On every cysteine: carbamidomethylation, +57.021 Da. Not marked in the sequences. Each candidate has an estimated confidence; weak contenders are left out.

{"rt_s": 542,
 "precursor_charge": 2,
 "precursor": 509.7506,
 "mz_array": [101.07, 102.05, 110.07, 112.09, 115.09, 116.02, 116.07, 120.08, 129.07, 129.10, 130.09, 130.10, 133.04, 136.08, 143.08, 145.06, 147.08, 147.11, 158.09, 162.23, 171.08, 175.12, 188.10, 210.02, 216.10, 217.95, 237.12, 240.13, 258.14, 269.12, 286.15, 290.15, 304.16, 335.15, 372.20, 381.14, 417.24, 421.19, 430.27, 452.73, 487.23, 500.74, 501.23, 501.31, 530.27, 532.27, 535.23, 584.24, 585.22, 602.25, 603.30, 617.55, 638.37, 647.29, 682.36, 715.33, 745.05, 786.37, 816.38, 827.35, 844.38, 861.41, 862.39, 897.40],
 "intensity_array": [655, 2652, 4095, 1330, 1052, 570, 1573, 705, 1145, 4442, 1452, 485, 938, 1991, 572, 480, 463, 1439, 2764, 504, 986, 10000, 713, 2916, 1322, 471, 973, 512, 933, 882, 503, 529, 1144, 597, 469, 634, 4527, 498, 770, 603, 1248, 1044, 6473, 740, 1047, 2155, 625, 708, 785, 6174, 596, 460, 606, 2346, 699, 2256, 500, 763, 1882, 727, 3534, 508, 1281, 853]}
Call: NTRDDLER
How sure: confident
Also possible: none
Mods: none | Bonds covered: 7 of 7 | Protein match: Major antigen-like (LOC116302485, A0A6P8ILG1) | Position in protein: 500-507 | Precursor neutral mass: 1017.487 Da | Order taken from the database: none
Labelled peaks: y1 at 175.12, parent-17^2 at 501.23, b5 at 602.25, y3 at 417.24, b7 at 844.38, y1-17 at 158.09, Imm-E at 102.05, y5 at 647.29, b6 at 715.33, y4 at 532.27, a7 at 816.38, Imm-R-17 at 112.09, b2 at 216.10, b4 at 487.23, y2 at 304.16, parent-18^2 at 500.74, b5-17 at 585.22, y6-17 at 786.37, b7-17 at 827.35, a2 at 188.10, b5-18 at 584.24, y7^2 at 452.73, y2-18 at 286.15, b3 at 372.20

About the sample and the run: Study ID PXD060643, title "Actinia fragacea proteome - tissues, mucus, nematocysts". Species sampled: Actinia fragacea. Recorded for this sample: extract: SDT buffer protein extract, trypsin digest. Proteins were digested with trypsin. The mass spectrometer was Q Exactive HF.